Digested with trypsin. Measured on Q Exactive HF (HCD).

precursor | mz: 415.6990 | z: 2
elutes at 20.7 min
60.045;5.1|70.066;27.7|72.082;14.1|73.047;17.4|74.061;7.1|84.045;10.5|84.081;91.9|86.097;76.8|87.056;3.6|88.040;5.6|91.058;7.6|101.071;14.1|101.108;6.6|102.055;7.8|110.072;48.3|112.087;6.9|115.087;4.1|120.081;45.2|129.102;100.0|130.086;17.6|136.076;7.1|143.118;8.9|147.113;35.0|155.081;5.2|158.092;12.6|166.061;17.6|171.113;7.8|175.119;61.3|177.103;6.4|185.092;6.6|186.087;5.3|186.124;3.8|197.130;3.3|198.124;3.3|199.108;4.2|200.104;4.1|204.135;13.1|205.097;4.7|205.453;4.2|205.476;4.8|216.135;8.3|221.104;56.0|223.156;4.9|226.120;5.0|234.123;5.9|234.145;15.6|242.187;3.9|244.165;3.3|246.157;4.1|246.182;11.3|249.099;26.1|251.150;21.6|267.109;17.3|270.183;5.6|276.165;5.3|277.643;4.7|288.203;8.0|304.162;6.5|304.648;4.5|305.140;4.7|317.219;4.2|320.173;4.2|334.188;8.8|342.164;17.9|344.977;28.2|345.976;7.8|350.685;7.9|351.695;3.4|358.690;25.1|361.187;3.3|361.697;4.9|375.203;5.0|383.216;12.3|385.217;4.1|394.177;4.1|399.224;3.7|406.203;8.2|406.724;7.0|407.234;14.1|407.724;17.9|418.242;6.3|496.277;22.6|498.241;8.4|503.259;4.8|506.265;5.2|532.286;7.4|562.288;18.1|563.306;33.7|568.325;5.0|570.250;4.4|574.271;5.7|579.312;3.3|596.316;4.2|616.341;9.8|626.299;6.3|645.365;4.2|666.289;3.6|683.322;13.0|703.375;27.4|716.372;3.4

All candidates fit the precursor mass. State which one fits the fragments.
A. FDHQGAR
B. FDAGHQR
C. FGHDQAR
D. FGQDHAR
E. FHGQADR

The answer is D.

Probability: 99%
Assignments: 84.045 -> immonium Q-17, 88.040 -> immonium D, 101.071 -> immonium Q, 110.072 -> immonium H, 112.087 -> immonium R-17, 120.081 -> immonium F, 158.092 -> y1-17, 175.119 -> y1, 177.103 -> a2, 205.097 -> b2, 246.157 -> y2, 304.648 -> y5-18^2, 305.140 -> y5-17^2, 342.164 -> y6^2, 383.216 -> y3, 498.241 -> y4, 626.299 -> y5, 666.289 -> y6-17, 683.322 -> y6